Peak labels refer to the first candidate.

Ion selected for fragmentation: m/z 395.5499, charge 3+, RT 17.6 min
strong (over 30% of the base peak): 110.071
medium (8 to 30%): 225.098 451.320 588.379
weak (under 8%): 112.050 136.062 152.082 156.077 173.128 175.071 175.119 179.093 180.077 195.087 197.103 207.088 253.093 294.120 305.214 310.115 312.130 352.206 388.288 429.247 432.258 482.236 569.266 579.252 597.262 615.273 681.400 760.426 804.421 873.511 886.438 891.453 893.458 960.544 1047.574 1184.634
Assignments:
- y1 +K[TMTpro], 451.320
- y2 +H, 588.379
- y3++ +D, 352.206
- y4 +G, 760.426
- y5 +L, 873.511
- y6 +S, 960.544
- y7 +S, 1047.574
- b2 +HS, 225.098
- b3 +S, 312.130
- b5 +LG, 482.236
- b6 +D, 597.262
- b2-H2O, 207.088
- b3-H2O, 294.120
- b6-H2O, 579.252
- a2, 197.103
- a6, 569.266
- prec, 1184.634
- int. SS, 175.071
- int. DH, 253.093
- int. GDH, 310.115
- immonium H, 110.071
- cleaved tag, 305.214
ID: HSSLGDHK[TMTpro]
Certainty: 99%
Other candidates: n/a
Theoretical neutral mass: 1183.6270 Da | Precursor error: +0.7 ppm | Matched intensity: 85% | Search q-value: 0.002 | Precursor neutral mass: 1183.628 Da | Order not shown by the fragments: none

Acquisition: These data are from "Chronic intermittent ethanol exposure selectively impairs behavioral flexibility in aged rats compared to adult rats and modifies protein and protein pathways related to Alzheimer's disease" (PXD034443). Source species: Rattus norvegicus. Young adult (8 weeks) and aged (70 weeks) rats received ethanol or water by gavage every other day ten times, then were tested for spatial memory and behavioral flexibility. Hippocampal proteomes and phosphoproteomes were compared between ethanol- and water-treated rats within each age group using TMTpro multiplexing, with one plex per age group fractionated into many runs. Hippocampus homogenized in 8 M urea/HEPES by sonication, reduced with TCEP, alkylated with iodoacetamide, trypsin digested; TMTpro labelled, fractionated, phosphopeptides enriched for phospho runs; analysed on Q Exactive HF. The sample: material: hippocampus; time: young adult (8 weeks old at start); extract: phosphopeptide enrichment; tmt mix: ethanol gavage and water gavage rats; fraction: 10. The digestion used trypsin. Instrument: Q Exactive HF.